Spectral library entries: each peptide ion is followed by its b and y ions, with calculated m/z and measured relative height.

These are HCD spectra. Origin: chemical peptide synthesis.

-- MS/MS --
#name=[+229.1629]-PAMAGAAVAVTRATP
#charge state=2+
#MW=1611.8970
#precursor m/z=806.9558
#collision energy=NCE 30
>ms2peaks
[116.071,4] <y1+> | [217.118,6] <y2+> | [398.260,22] <b2+> | [529.301,26] <b3+> | [545.304,5] <y5+> | [600.338,23] <b4+> | [657.359,10] <b5+> | [663.382,22] <b12++> | [698.900,16] <b13++> | [715.410,7] <y7+>
[728.396,11] <b6+> | [749.424,100] <b14++> | [799.433,24] <b7+> | [814.478,6] <y8+> | [885.515,10] <y9+> | [898.502,16] <b8+> | [969.539,13] <b9+> | [1013.574,20] <y11+> | [1068.607,8] <b10+> | [1084.611,16] <y12+>
[1215.651,15] <y13+> | [1286.688,8] <y14+>

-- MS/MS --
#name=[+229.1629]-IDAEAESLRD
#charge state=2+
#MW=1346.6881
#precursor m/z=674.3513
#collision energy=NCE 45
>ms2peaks
[134.045,2] <y1+> | [290.146,16] <y2+> | [343.254,33] <b1+> | [403.230,12] <y3+> | [458.281,98] <b2+> | [490.262,44] <y4+> | [529.318,43] <b3+> | [619.305,4] <y5+> | [658.361,100] <b4+> | [690.342,30] <y6+>
[729.398,50] <b5+> | [819.384,3] <y7+> | [858.441,32] <b6+> | [890.421,50] <y8+> | [945.473,13] <b7+> | [1005.448,9] <y9+> | [1058.557,5] <b8+>

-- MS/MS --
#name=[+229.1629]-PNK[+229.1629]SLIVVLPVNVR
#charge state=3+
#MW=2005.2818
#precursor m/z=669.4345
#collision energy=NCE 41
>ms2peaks
[175.119,62] <y1+> | [274.187,9] <y2+> | [292.679,5] <y5++> | [388.230,8] <y3+> | [399.766,12] <b3++> | [441.266,8] <b2+> | [443.282,48] <b4++> | [487.299,4] <y4+> | [499.824,87] <b5++> | [556.366,81] <b6++>
[584.352,60] <y5+> | [605.900,100] <b7++> | [655.434,72] <b8++> | [697.436,25] <y6+> | [711.976,27] <b9++> | [783.519,2] <y12++> | [796.504,30] <y7+> | [885.556,3] <b4+> | [895.572,40] <y8+> | [998.640,4] <b5+>
[1008.656,21] <y9+> | [1121.740,9] <y10+> | [1208.772,10] <y11+> | [1210.792,3] <b7+>

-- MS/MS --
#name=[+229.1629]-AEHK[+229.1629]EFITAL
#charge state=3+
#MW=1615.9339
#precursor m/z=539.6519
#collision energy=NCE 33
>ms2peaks
[132.102,20] <y1+> | [203.139,25] <y2+> | [284.158,8] <b3++> | [301.207,2] <b1+> | [304.187,8] <y3+> | [430.250,9] <b2+> | [462.787,25] <b4++> | [527.308,53] <b5++> | [567.309,3] <b3+> | [600.843,100] <b6++>
[657.385,58] <b7++> | [658.874,3] <y9++> | [707.908,30] <b8++> | [743.427,12] <b9++>

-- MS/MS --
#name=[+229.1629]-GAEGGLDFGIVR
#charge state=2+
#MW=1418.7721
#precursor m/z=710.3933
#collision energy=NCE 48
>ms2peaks
[175.119,100] <y1+> | [274.187,14] <y2+> | [287.192,30] <b1+> | [358.229,23] <b2+> | [387.271,3] <y3+> | [444.293,8] <y4+> | [487.271,20] <b3+> | [544.293,11] <b4+> | [591.361,60] <y5+> | [601.314,32] <b5+>
[706.388,2] <y6+> | [714.398,8] <b6+> | [829.425,47] <b7+> | [933.515,5] <y9+> | [976.494,6] <b8+> | [1033.515,10] <b9+>

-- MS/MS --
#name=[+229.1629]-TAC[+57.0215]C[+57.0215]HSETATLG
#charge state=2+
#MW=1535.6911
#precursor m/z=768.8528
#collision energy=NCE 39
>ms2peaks
[189.123,5] <y2+> | [331.218,10] <b1+> | [402.255,17] <b2+> | [473.707,100] <b6++> | [538.229,69] <b7++> | [562.286,40] <b3+> | [588.752,38] <b8++> | [624.271,12] <b9++> | [722.316,79] <b4+> | [859.375,24] <b5+>
[946.407,6] <b6+> | [1075.450,4] <b7+> | [1176.498,2] <b8+>

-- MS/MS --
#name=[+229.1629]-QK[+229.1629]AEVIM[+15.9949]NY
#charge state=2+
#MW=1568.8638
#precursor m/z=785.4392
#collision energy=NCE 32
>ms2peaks
[182.081,2] <y1+> | [296.124,8] <y2+> | [358.229,7] <b1+> | [443.159,8] <y3+> | [458.287,79] <b4++> | [507.821,97] <b5++> | [564.363,100] <b6++> | [637.881,34] <b7++> | [694.902,18] <b8++> | [715.487,7] <b2+>
[786.524,7] <b3+> | [915.566,44] <b4+> | [1014.635,49] <b5+> | [1127.719,32] <b6+> | [1274.754,5] <b7+>

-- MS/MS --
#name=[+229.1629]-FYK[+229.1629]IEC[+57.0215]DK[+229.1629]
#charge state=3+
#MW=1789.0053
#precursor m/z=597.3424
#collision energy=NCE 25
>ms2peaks
[376.276,53] <y1+> | [377.239,15] <b1+> | [449.284,19] <b3++> | [491.303,5] <y2+> | [505.826,28] <b4++> | [540.302,5] <b2+> | [570.347,61] <b5++> | [650.362,14] <b6++> | [651.333,38] <y3+> | [707.394,42] <y7++>
[707.876,100] <b7++> | [780.376,19] <y4+> | [893.460,9] <y5+>

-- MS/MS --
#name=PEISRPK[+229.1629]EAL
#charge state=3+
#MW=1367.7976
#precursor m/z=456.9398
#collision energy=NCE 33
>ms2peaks
[132.102,2] <y1+> | [227.103,14] <b2+> | [471.800,1] <y6++> | [515.316,22] <y7++> | [571.858,72] <y8++> | [583.840,2] <b8++> | [619.359,1] <b9++> | [636.380,100] <y9++> | [786.492,4] <y5+>

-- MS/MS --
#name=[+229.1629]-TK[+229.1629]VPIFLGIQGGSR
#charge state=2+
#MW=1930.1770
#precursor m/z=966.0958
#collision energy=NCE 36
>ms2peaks
[175.119,21] <y1+> | [331.218,14] <b1+> | [376.194,12] <y4+> | [504.252,9] <y5+> | [629.420,18] <b7++> | [657.931,46] <b8++> | [674.358,8] <y7+> | [688.476,58] <b2+> | [714.473,11] <b9++> | [778.502,9] <b10++>
[787.544,49] <b3+> | [800.990,12] <y13++> | [879.040,6] <b13++> | [934.510,27] <y9+> | [997.681,14] <b5+> | [1144.647,100] <y11+> | [1243.716,17] <y12+> | [1314.855,8] <b8+> | [1600.974,10] <y13+> | [1757.073,8] <b13+>